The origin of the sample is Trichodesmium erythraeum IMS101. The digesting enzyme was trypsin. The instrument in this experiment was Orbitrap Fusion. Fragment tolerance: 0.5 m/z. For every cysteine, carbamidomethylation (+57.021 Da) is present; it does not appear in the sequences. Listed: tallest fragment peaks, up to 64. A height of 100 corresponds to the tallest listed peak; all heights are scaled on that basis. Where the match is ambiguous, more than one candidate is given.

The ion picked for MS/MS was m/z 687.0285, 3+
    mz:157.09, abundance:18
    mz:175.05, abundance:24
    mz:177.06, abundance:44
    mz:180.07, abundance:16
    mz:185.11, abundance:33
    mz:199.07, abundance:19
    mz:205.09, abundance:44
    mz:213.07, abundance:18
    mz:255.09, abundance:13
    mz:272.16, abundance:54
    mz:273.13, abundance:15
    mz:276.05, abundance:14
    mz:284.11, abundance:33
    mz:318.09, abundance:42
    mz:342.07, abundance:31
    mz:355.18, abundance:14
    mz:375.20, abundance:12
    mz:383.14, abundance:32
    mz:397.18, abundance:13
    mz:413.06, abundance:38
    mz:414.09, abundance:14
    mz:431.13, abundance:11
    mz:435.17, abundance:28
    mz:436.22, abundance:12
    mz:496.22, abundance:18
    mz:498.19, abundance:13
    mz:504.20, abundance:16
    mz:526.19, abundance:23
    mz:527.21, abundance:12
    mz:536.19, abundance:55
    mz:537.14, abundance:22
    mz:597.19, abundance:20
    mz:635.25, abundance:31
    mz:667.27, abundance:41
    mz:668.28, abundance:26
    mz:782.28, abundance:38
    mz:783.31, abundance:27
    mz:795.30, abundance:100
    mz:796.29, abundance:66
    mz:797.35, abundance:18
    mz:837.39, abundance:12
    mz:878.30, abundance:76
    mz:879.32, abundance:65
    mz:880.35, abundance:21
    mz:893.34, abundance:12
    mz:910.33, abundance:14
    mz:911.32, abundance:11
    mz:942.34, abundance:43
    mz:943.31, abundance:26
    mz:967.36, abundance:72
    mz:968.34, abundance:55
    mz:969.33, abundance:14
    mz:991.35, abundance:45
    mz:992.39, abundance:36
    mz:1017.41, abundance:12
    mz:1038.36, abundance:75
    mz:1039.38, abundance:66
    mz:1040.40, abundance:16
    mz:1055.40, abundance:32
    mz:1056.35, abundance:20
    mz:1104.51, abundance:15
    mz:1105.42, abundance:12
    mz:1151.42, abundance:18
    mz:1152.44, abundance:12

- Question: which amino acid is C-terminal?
  Arginine, R.

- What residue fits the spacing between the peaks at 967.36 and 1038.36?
  The gap equals 71.00 and corresponds to alanine (A), which has a residue mass of 71.04.

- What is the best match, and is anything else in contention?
  LAVVIPDEAIAGQDYEVTR
Assignment confidence: confident

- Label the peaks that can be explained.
  y1+ +R (175.05) | y2+ +T (276.05) | y3+ +V (375.20) | y4+ +E (504.20) | y5+ +Y (667.27) | y6+ +D (782.28) | y7+ +Q (910.33) | y8+ +G (967.36) | y9+ +A (1038.36) | y10+ +I (1151.42) | b2+ +LA (185.11) | b3+ +V (284.11) | b4+ +V (383.14) | b5+ +I (496.22) | b8+ +PDE (837.39) | y7-NH3+ (893.34) | a2+ (157.09) | y8+ isotope (968.34) | y10+ isotope (1152.44)

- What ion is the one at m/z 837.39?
  That peak, m/z 837.39, is b8+: the first 8 residues (LAVVIPDE), charge 1+.

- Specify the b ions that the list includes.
  b2, b3, b4, b5 and b8.

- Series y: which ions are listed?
  y1, y2, y3, y4, y5, y6, y7, y8, y9 and y10.

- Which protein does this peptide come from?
  Na-Ca exchanger/integrin-beta4 (Tery_3408, Q10Z15), residues 247 to 265.